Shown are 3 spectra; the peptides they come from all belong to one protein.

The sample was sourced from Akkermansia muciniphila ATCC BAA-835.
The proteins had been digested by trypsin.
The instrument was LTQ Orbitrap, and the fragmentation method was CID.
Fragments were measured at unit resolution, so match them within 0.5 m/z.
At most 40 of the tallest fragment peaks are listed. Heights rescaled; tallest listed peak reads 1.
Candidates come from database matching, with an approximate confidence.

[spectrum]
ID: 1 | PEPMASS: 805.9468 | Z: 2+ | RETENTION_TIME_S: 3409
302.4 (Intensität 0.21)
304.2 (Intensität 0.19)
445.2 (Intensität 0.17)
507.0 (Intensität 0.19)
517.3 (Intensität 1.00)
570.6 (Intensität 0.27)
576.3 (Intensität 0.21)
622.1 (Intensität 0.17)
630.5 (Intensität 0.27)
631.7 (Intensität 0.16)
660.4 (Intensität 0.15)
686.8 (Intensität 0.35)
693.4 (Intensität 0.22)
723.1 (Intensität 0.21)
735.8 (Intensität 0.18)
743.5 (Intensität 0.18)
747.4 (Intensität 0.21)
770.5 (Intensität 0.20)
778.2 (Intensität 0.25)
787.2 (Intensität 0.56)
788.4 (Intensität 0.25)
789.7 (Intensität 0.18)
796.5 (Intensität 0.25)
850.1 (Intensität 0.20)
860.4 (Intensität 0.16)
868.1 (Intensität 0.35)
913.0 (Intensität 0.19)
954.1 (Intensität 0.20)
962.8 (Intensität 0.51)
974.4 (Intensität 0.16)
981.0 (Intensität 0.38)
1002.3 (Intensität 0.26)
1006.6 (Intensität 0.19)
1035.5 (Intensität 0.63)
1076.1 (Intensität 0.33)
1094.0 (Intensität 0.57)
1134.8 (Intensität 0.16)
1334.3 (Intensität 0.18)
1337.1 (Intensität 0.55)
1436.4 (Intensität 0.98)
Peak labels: 517.3 = y4, 630.5 = y5 +I, 743.5 = y6 +L, 1035.5 = y8 +YE, 1134.8 = y9 +V, 576.3 = b5, 868.1 = b7 +YE
Assignment: LYSIVYELIDQVR
Confidence: 0.99

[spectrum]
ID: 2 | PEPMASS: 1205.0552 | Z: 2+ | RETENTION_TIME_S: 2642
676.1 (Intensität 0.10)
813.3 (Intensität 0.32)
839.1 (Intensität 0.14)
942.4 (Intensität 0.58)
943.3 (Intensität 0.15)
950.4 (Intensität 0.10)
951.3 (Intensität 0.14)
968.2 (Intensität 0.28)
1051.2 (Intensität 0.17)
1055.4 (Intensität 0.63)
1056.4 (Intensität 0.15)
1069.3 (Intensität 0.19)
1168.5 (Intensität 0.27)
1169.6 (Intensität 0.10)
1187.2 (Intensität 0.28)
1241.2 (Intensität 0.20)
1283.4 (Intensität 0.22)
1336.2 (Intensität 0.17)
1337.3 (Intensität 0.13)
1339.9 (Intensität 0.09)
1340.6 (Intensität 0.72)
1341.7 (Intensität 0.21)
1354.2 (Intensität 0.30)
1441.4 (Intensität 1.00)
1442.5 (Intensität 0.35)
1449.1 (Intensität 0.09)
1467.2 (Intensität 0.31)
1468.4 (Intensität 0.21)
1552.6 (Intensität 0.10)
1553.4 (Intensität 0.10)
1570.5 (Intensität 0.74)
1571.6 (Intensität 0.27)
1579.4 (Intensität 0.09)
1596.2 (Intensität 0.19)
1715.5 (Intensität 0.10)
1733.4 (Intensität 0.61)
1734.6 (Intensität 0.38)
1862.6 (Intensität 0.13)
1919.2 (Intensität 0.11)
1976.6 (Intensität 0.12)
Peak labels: 813.3 = y6, 942.4 = y7 +E, 1055.4 = y8 +I, 1168.5 = y9 +I, 1283.4 = y10 +D, 1340.6 = y11 +G, 1441.4 = y12 +T, 1570.5 = y13 +E, 1733.4 = y14 +Y, 1862.6 = y15 +E, 1976.6 = y16 +N, 676.1 = b6, 839.1 = b7 +Y, 968.2 = b8 +E, 1069.3 = b9 +T, 1241.2 = b11 +GD, 1354.2 = b12 +I, 1467.2 = b13 +I, 1552.6 = y13-H2O, 1715.5 = y14-H2O, 951.3 = b8-NH3, 1051.2 = b9-H2O, 1336.2 = b12-H2O, 1579.4 = b14-NH3, 943.3 = y7 isotope, 1056.4 = y8 isotope, 1169.6 = y9 isotope, 1341.7 = y11 isotope, 1442.5 = y12 isotope, 1468.4 = b13 isotope, 1553.4 = y13-H2O isotope, 1571.6 = y13 isotope
Assignment: LGDFNEYETGDIIEC(cam)YTLEK
Confidence: 0.90

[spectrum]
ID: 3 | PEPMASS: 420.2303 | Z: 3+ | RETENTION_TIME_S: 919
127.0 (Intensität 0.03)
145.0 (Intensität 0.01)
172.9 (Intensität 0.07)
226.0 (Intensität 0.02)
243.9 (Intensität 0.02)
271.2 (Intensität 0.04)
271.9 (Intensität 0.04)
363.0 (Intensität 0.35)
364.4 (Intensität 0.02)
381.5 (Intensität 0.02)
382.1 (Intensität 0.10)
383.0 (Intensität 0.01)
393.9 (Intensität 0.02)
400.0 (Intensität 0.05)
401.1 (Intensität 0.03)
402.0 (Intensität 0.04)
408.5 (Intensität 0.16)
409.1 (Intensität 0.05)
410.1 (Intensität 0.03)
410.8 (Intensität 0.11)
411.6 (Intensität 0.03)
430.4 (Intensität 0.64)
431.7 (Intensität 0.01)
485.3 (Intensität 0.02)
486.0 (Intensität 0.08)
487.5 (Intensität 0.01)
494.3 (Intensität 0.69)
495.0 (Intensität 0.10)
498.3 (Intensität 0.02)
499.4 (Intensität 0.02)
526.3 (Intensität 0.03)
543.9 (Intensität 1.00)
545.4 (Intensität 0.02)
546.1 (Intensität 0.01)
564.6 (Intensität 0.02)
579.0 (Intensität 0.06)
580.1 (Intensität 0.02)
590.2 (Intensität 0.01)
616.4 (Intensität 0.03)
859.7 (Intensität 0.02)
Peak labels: 616.4 = y5, 430.4 = y8(2+) +GSV, 494.3 = y9(2+) +Q, 543.9 = y10(2+) +V, 363.0 = y10(3+), 172.9 = b2 +GD, 271.9 = b3 +V, 400.0 = b4 +Q, 485.3 = y9-H2O(2+), 382.1 = b4-H2O, 383.0 = b4-H2O isotope
Assignment: GDVQGSVEAIRK
Confidence: 0.99

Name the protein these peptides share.
Translation initiation factor IF-2 (infB, B2UQQ3).

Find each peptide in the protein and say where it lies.
GDVQGSVEAIRK (490-501), LYSIVYELIDQVR (562-574), LGDFNEYETGDIIECYTLEK (659-678).

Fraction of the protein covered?
45 of 683 residues; coverage 7%.